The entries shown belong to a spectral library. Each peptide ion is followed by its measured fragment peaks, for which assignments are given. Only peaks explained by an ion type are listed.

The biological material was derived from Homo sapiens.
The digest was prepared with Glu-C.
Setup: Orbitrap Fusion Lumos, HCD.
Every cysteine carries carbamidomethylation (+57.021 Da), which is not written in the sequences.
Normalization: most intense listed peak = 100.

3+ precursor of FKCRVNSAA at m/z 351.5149
1) (84.081 m/z, 32) imm. K-NH3
2) (87.056 m/z, 6) imm. N
3) (90.055 m/z, 48) y1
4) (112.087 m/z, 2) imm. R-NH3
5) (120.081 m/z, 100) imm. F
6) (133.043 m/z, 2) imm. C(cam)
7) (161.092 m/z, 3) y2
8) (259.145 m/z, 2) b2-NH3
9) (276.171 m/z, 5) b2
10) (296.655 m/z, 3) b4^2+
11) (300.171 m/z, 2) y6-H2O^2+
12) (346.190 m/z, 3) b5^2+
13) (394.697 m/z, 2) b6-NH3^2+
14) (403.212 m/z, 14) b6^2+
15) (437.723 m/z, 4) b7-H2O^2+
16) (438.218 m/z, 3) b7-NH3^2+
17) (446.728 m/z, 6) b7^2+
18) (530.251 m/z, 20) internal CRVN
19) (592.303 m/z, 4) b4
20) (663.377 m/z, 2) a5
21) (691.373 m/z, 2) b5
22) (805.415 m/z, 5) b6
23) (874.436 m/z, 2) b7-H2O
ID confidence: 99%

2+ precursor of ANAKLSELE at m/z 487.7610
1) (84.045 m/z, 22) imm. E-H2O
2) (84.081 m/z, 57) imm. K-NH3
3) (86.097 m/z, 74) imm. L/I
4) (87.055 m/z, 2) imm. N
5) (102.055 m/z, 27) imm. E
6) (130.050 m/z, 31) y1-H2O
7) (148.061 m/z, 100) y1
8) (158.093 m/z, 4) a2
9) (169.061 m/z, 10) b2-NH3
10) (173.129 m/z, 2) internal LS-CO
11) (183.113 m/z, 2) internal LS-H2O
12) (186.088 m/z, 20) b2
13) (200.139 m/z, 10) internal AK
14) (201.124 m/z, 3) internal LS
15) (217.082 m/z, 3) internal SE
16) (239.114 m/z, 1) b3-H2O
17) (243.134 m/z, 4) y2-H2O
18) (257.125 m/z, 7) b3
19) (261.145 m/z, 23) y2
20) (312.156 m/z, 3) internal LSE-H2O
21) (313.224 m/z, 2) internal AKL
22) (330.167 m/z, 7) internal LSE
23) (348.688 m/z, 2) b7-H2O^2+
24) (368.194 m/z, 5) b4-NH3
25) (385.220 m/z, 4) b4
26) (427.268 m/z, 2) internal NAKL
27) (443.251 m/z, 5) internal LSEL
28) (458.261 m/z, 4) internal KLSE
29) (480.294 m/z, 7) b5-H2O
30) (481.278 m/z, 3) b5-NH3
31) (498.304 m/z, 10) b5
32) (567.325 m/z, 2) b6-H2O
33) (568.312 m/z, 2) b6-NH3
34) (585.336 m/z, 5) b6
35) (590.300 m/z, 2) y5
36) (686.383 m/z, 3) a7
37) (696.368 m/z, 11) b7-H2O
38) (697.358 m/z, 9) b7-NH3
39) (714.378 m/z, 32) b7
40) (718.398 m/z, 5) y6
41) (771.423 m/z, 2) y7-H2O
42) (789.435 m/z, 11) y7
43) (799.468 m/z, 2) a8
44) (809.452 m/z, 2) b8-H2O
45) (810.444 m/z, 2) b8-NH3
46) (827.463 m/z, 6) b8
47) (903.478 m/z, 2) y8
ID confidence: 99%

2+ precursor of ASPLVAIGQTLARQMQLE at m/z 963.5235
1) (148.060 m/z, 11) y1
2) (238.119 m/z, 8) b3-H2O
3) (242.150 m/z, 20) internal AIG
4) (256.129 m/z, 7) b3
5) (261.145 m/z, 11) y2
6) (310.213 m/z, 21) internal PLV
7) (325.187 m/z, 12) internal QTL-H2O
8) (341.218 m/z, 11) a4
9) (343.198 m/z, 19) internal QTL
10) (369.214 m/z, 17) b4
11) (381.250 m/z, 15) internal PLVA
12) (389.201 m/z, 9) y3
13) (468.282 m/z, 21) b5
14) (521.309 m/z, 9) b6-H2O
15) (539.319 m/z, 30) b6
16) (634.393 m/z, 11) b7-H2O
17) (652.404 m/z, 8) b7
18) (804.405 m/z, 12) y6
19) (875.437 m/z, 15) y7
20) (988.524 m/z, 9) y8
21) (1033.602 m/z, 7) b11-H2O
22) (1089.573 m/z, 15) y9
23) (1217.627 m/z, 15) y10
24) (1257.631 m/z, 8) y11-NH3
25) (1274.651 m/z, 100) y11
26) (1387.735 m/z, 41) y12
27) (1458.775 m/z, 43) y13
28) (1537.843 m/z, 10) b15
29) (1557.829 m/z, 12) y14
ID confidence: 99%

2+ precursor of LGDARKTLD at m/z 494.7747
1) (84.081 m/z, 52) imm. K-NH3
2) (86.097 m/z, 100) imm. L/I
3) (143.118 m/z, 5) a2
4) (171.113 m/z, 11) b2
5) (247.129 m/z, 7) y2
6) (286.140 m/z, 6) b3
7) (352.209 m/z, 23) y6^2+
8) (371.715 m/z, 11) b7^2+
9) (409.723 m/z, 6) y7^2+
10) (428.257 m/z, 12) b8^2+
11) (438.234 m/z, 21) y8^2+
12) (485.771 m/z, 5) precursor-H2O^2+
13) (641.374 m/z, 9) b6
14) (685.401 m/z, 6) y6-H2O
15) (703.411 m/z, 17) y6
16) (714.426 m/z, 5) a7
17) (724.410 m/z, 5) b7-H2O
18) (742.422 m/z, 21) b7
19) (818.438 m/z, 11) y7
20) (875.459 m/z, 32) y8
ID confidence: 99%